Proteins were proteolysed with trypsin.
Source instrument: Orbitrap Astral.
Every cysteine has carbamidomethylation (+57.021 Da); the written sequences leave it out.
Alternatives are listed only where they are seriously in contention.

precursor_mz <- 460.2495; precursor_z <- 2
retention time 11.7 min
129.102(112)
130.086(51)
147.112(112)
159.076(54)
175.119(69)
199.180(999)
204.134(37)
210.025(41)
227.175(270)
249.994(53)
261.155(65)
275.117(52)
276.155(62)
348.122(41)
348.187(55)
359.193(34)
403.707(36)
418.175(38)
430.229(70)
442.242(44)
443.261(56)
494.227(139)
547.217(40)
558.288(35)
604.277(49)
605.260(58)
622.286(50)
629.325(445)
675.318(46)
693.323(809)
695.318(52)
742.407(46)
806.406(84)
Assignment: LIAQAM[Oxidation]EK
Match confidence: very high
Other candidates: n/a
Theoretical neutral mass: 918.4845 Da
Error: -0.0 ppm
Observed mass: 918.484 Da
Annotation:
| m/z | ion |
|---|---|
| 147.112 | y1 |
| 276.155 | y2 |
| 494.227 | y4 |
| 622.286 | y5 |
| 693.323 | y6 |
| 806.406 | y7 |
| 403.707 | y7²⁺ |
| 227.175 | b2 |
| 129.102 | y1-H2O |
| 130.086 | y1-NH3 |
| 359.193 | y3-CH4SO |
| 430.229 | y4-CH4SO |
| 558.288 | y5-CH4SO |
| 604.277 | y5-H2O |
| 605.260 | y5-NH3 |
| 629.325 | y6-CH4SO |
| 675.318 | y6-H2O |
| 742.407 | y7-CH4SO |
| 199.180 | a2 |
| 348.122 | int AM[Oxidation]E |
| 418.175 | int AQAM[Oxidation] |